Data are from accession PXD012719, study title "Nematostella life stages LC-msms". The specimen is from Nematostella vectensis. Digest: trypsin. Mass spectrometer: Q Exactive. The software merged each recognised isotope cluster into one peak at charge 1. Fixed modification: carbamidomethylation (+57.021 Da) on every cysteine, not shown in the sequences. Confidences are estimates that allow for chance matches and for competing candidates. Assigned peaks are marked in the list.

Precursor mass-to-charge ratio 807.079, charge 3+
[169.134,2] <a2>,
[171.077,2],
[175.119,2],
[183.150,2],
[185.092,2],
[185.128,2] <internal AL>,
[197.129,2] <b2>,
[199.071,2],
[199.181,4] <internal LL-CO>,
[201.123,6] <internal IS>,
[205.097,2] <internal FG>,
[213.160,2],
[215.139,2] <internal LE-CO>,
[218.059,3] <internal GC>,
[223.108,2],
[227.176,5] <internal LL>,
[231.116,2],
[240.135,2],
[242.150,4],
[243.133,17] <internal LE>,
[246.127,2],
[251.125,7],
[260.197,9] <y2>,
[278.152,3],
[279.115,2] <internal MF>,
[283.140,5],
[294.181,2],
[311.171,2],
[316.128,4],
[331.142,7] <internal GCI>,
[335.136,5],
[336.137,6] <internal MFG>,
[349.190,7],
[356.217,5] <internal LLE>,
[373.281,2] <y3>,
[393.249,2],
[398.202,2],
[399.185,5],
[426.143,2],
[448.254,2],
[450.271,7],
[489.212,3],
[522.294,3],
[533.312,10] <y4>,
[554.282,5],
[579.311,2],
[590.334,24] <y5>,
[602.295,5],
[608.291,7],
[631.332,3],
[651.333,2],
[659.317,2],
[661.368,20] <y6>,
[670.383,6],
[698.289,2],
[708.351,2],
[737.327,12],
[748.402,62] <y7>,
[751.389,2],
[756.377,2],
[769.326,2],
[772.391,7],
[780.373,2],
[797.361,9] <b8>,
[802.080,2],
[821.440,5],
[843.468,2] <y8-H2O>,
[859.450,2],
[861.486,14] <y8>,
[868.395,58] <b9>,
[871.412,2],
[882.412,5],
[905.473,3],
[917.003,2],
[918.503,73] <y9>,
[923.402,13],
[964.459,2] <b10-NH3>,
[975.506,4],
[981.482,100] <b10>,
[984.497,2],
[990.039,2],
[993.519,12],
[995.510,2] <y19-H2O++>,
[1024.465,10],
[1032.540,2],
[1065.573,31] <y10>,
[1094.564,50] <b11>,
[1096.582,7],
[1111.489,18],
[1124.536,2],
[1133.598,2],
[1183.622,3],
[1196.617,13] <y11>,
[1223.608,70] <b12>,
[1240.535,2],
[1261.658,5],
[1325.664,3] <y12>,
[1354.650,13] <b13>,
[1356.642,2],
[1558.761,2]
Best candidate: VPQSGPCAALLEMFGISAGCIIK, 99%
Explained intensity: 71%
Precursor neutral mass: 2418.215 Da
Stretches of unproven order: V1-P2, Q3-A8, I22-K23